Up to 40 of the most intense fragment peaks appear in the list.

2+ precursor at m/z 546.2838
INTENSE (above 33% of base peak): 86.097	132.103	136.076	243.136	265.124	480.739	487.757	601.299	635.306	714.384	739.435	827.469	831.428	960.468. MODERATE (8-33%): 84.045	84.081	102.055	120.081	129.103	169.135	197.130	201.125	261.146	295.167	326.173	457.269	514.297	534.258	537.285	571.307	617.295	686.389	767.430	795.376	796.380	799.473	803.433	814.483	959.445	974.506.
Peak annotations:
mz,ion
84.045,immonium E-H2O
86.097,immonium L/I
102.055,immonium E
132.103,y1
169.135,int PV-CO
197.130,int PV
201.125,int VT
243.136,y2-H2O
261.146,y2
326.173,int PVE
457.269,y4
480.739,b8^2+
534.258,b4
537.285,prec-H2O^2+
571.307,b5-CH4SO
617.295,b5-H2O
635.306,b5
767.430,b7-CH4SO
803.433,a7
831.428,b7
960.468,b8
Best match: RMM[Oxidation]VTPVEL
P(correct): 50%
Could also be: RM[Oxidation]MVTPVEL (50%)
Too few site-determining ions to place the modification firmly.
Source protein: 1,25-dihydroxyvitamin D(3) 24-hydroxylase, mitochondrial (CYP24A1, Q07973)
Protein's organism: Homo sapiens
Measured neutral mass: 1090.553 Da

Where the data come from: The sample was prepared from Homo sapiens. The sample: run type: fraction series; strain: SK-N-MC expressing HLA-A*02:01; material: cells; health: Ewing sarcoma; treatment: interferon gamma; dose: 100 IU/mL; time: 24 h; extract: HLA class I peptides (bb7.2 immunoprecipitation); fraction: 4. The analysis was done without digesting the sample with a protease. Instrument and fragmentation method: Orbitrap Fusion, HCD.